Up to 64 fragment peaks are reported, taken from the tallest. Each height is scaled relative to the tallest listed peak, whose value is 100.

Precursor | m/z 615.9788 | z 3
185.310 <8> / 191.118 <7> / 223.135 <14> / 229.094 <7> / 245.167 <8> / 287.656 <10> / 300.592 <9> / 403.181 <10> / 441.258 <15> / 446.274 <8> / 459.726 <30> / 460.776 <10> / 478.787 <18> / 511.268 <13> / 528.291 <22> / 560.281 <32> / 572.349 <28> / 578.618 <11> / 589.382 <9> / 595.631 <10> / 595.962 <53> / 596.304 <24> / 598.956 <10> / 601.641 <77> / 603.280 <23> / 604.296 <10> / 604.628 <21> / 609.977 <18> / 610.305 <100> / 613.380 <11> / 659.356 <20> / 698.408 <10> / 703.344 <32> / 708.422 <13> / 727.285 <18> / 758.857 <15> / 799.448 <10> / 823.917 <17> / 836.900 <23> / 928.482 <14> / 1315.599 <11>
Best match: (carb)-RLQSIGTENTEENRR (prob. 85%) or something else (prob. 15%)
Mods: carbamylation on the N-terminus
Molecular formula: C72H124N28O29
Monoisotopic mass: 1844.9089 Da
Precursor error: +3.1 ppm
Matched intensity: 42%
Bond coverage: 10 of 14
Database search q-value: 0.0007
From protein: Fructose-bisphosphate aldolase A (ALDOA, P04075)
Protein positions: 43-57
Protein's organism: Homo sapiens
Annotated peaks:
ion	m/z
y3²⁺	223.135
y4²⁺	287.656
y5	703.344
y7²⁺	459.726
y10²⁺	603.280
y14²⁺	823.917
b3	441.258
b4	528.291
b6	698.408
b7	799.448
b8	928.482
y13-NH3²⁺	758.857
b4-NH3	511.268
precursor-H2O³⁺	609.977
precursor-NH3³⁺	610.305

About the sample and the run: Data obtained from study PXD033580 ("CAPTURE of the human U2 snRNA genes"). The sample was sourced from Homo sapiens. Experimental condition: strain: HEK293 stably expressing dCas9BAP and BirA; material: crosslinked chromatin; treatment: no guide (dCas9 alone); extract: streptavidin pull-down of biotinylated dCas9 (CAPTURE). The proteins had been digested by trypsin. Spectra were recorded on Q Exactive using HCD fragmentation.